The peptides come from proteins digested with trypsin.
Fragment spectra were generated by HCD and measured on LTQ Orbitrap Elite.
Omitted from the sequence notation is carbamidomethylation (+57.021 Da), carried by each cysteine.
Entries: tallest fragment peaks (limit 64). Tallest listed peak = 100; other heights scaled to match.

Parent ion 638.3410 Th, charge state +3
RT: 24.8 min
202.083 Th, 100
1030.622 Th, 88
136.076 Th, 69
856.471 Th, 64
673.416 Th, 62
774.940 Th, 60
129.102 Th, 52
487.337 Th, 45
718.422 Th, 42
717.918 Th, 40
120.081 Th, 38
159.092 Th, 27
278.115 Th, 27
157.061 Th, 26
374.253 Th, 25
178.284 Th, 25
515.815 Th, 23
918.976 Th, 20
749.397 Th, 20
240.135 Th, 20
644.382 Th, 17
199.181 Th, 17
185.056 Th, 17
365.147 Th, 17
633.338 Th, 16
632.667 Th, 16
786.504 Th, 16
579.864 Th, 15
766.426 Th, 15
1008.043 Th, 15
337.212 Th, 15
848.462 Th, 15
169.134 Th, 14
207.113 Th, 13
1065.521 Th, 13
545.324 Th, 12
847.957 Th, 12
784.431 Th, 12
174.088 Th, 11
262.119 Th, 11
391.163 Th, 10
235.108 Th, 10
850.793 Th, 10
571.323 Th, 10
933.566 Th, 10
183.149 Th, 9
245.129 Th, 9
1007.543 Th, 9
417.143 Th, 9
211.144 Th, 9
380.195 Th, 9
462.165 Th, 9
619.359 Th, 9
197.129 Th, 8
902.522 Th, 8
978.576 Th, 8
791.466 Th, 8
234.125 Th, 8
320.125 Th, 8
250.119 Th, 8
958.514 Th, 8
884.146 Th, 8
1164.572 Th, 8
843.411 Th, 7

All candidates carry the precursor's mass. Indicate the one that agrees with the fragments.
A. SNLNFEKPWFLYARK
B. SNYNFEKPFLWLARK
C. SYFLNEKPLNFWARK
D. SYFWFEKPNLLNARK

Chosen: B (SNYNFEKPFLWLARK).

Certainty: 0.99
Peaks accounted for: 374.253 y3, 487.337 y4, 673.416 y5, 337.212 y5 2+, 786.504 y6, 933.566 y7, 1030.622 y8, 515.815 y8 2+, 579.864 y9 2+, 644.382 y10 2+, 717.918 y11 2+, 774.940 y12 2+, 856.471 y13 2+, 202.083 b2, 365.147 b3, 129.102 y1-H2O, 766.426 y12-NH3 2+, 847.957 y13-NH3 2+, 185.056 b2-NH3, 462.165 b4-NH3, 174.088 a2, 632.667 p-NH3 3+, 234.125 internal NF-CO, 245.129 internal PF, 250.119 internal NY-CO, 262.119 internal NF, 278.115 internal NY, 391.163 internal NFE, 120.081 imm(F), 136.076 imm(Y), 159.092 imm(W), 718.422 y11 2+ isotope, 848.462 y13-NH3 2+ isotope